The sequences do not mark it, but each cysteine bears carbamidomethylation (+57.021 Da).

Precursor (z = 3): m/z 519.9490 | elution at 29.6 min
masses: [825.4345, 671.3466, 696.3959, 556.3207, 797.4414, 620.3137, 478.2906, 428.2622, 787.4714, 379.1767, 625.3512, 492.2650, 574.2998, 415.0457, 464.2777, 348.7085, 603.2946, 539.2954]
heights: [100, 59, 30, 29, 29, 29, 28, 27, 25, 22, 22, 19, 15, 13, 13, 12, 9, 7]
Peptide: RHAIFAEIQLGM[Oxidation]R
Certainty: 99%
Monoisotopic mass: 1556.8246 Da
Precursor neutral mass: 1556.825 Da
Peaks accounted for:
379.1767 → y3
428.2622 → y4-64
478.2906 → b4
492.2650 → y4
556.3207 → y5-64
603.2946 → y5-17
620.3137 → y5
625.3512 → b5
696.3959 → b6
797.4414 → a7
825.4345 → b7

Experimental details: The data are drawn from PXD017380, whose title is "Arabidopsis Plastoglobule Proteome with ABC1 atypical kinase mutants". The sample originates from Arabidopsis thaliana. Sample conditions: strain: Col-0; time: 2.5 weeks growth; medium: soil, 16 hour photoperiod. Proteins were subjected to digestion with trypsin. Instrument: Q Exactive.